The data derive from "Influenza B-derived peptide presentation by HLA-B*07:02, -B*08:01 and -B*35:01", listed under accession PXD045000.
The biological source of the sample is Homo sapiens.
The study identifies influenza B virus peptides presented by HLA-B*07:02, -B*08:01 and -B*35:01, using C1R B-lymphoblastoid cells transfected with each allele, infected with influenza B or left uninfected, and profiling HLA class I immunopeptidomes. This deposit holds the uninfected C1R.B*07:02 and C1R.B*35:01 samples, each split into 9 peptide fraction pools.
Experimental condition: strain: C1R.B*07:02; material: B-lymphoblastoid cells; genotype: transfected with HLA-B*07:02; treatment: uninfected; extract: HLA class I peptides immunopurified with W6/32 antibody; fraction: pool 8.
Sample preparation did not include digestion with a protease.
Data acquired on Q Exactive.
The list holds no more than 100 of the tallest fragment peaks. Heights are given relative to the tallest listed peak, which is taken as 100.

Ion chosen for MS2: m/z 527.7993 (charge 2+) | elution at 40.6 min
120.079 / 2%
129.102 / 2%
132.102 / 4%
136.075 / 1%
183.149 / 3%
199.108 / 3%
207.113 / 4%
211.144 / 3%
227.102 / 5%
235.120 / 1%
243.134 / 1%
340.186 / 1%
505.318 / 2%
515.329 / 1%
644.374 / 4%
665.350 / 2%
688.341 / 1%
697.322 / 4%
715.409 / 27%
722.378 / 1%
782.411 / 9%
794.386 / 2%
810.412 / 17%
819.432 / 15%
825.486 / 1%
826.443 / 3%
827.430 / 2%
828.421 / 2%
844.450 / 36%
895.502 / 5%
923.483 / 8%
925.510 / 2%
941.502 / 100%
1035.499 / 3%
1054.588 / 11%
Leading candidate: LPEAERNLL
Probability: 99%
Alternative assignments: -
Modifications: none
Molecular formula: C46H79N13O15
Share of listed intensity explained: 81%
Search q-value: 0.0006
Precursor neutral mass: 1053.584 Da
Order not shown by the fragments: R6-N7
Matched peaks: y1 = 132.102, y4 = 515.329, y5 = 644.374, y6 = 715.409, y7 = 844.450, y8 = 941.502, b2 = 211.144, b3 = 340.186, b7 = 810.412, y7-H2O = 826.443, y7-NH3 = 827.430, a2 = 183.149, a7 = 782.411, prec = 1054.588, int PE-CO = 199.108, int PE = 227.102, int PEAERN = 697.322